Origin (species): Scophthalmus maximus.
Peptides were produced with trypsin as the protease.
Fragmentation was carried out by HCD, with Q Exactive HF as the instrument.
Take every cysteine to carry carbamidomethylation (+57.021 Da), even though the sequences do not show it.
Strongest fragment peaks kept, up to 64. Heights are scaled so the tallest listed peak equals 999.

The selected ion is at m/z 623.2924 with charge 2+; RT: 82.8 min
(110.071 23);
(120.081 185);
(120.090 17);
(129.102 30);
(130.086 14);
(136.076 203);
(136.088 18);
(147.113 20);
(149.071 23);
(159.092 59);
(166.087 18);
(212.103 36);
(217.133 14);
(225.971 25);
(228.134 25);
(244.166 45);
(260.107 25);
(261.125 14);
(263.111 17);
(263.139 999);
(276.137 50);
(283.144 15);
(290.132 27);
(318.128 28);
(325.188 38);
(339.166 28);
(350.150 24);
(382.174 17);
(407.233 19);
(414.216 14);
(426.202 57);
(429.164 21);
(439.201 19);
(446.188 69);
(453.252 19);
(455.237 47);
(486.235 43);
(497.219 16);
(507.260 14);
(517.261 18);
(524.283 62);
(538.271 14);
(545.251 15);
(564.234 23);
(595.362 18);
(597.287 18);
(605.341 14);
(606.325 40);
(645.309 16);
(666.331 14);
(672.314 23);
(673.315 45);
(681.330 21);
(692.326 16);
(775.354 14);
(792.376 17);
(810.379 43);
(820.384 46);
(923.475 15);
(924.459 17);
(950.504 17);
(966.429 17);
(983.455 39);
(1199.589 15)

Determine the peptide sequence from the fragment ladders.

For precursor m/z 623.2924 and charge 2+: neutral mass 1244.570 Da.

y series, read from the C-terminus, beginning at water plus a proton (19.018):
y1 166.087: +147.069 = F
y2 263.139: +97.052 = P
y3 426.202: +163.063 = Y
Taking the last y ion from MH+ leaves 819.38 = an unread stretch

b-ion series, N-terminus onward, starting at 1.007 (a proton):
b2 318.128: +317.121 = a gap consistent with M + W
b3 446.188: +128.060 = Q
b4 545.251: +99.063 = V
b 673.315: +128.064 = a gap consistent with Q, or A + G
b 820.384: +147.069 = F
b 983.455: +163.071 = Y
The last b ion falls 244.11 short of MH+ minus water, which corresponds to a gap consistent with F + P, or L/I + M

These singly charged ions give only part of the sequence: <gap 317.121>QV<gap 128.064>FYPF.

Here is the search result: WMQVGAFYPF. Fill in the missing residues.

317.121 Da is WM, whose residues add up to 317.120.
128.064 Da is GA, whose residues add up to 128.059.
Peptide mass: 1244.569 Da (calculated).

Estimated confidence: 0.99
Annotation: 120.08 (Imm-F), 136.08 (Imm-Y), 159.09 (Imm-W), 166.09 (y1), 228.13 (int(QV)), 260.11 (int(MQ)), 261.13 (int(YP)), 263.14 (y2), 276.14 (int(GAF)), 290.13 (a2), 318.13 (b2), 382.17 (int(AFY)), 426.20 (y3), 429.16 (b3-NH3), 439.20 (int(GAFY)), 446.19 (b3), 517.26 (a4), 545.25 (b4), 673.32 (b6), 820.38 (b7), 966.43 (b8-NH3), 983.46 (b8)